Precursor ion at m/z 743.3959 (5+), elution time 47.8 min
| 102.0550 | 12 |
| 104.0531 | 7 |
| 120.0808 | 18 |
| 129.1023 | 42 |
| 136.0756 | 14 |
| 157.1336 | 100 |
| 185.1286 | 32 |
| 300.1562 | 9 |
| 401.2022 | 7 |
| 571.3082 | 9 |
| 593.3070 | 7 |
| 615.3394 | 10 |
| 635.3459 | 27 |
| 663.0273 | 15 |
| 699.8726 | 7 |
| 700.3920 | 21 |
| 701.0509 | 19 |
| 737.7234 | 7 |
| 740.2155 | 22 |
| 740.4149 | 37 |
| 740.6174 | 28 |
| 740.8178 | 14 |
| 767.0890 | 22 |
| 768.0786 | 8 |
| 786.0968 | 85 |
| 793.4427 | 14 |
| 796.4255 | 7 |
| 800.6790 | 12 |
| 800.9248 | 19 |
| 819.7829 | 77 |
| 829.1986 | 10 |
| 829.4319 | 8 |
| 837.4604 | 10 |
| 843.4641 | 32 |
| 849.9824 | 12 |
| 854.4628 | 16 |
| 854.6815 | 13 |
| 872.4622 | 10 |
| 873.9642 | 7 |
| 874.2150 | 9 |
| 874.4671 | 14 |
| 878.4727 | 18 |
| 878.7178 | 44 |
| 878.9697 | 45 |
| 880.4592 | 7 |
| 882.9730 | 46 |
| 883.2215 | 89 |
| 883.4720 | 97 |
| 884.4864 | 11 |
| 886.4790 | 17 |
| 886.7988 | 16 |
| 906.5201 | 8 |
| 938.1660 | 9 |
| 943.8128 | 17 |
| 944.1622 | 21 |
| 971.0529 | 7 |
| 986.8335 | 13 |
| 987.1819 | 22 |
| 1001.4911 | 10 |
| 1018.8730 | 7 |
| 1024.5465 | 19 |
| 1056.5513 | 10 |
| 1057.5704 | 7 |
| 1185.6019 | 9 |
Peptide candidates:
#1 AIDTLKLEGDEATGAQIVYRAVEAPLRQLACNAGR (strong, 90%)
PTMs: none; Share of listed intensity explained: 39%; Bonds covered: 14 of 34; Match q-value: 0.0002; From protein: Chaperonin GroEL (groEL, B2UKV8); Position in protein: 424-458; Residues the ladder does not order: A1-I2, L5-K6, G9-D10, A15-I17, V18-V22, A24-R35
Ions assigned:
- a2, 157.1336
- y22^3+, 786.0968
- y23^3+, 819.7829
- b2, 185.1286
- y24^3+, 843.4641
- y12^2+, 635.3459
- y21^3+, 767.0890
- y29^3+, 1024.5465
- y27^3+, 943.8128
- y25^3+, 886.4790
- y16-NH3^2+, 854.4628
- y18^3+, 663.0273
- imm. Y, 136.0756
- y28^3+, 986.8335
- imm. E, 102.0550
- b10, 1056.5513
- b11, 1185.6019
- b3, 300.1562
- b11^2+, 593.3070
- y13^2+, 699.8726
- b4, 401.2022

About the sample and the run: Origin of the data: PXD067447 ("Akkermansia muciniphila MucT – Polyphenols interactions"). Organism: Akkermansia muciniphila ATCC BAA-835. The sample: strain: MucT (ATCC BAA-835); material: cells; medium: basal medium; treatment: vehicle control; time: 12 h. Digestion of the proteins employed trypsin. How were the spectra acquired? On Orbitrap Exploris 480, using HCD.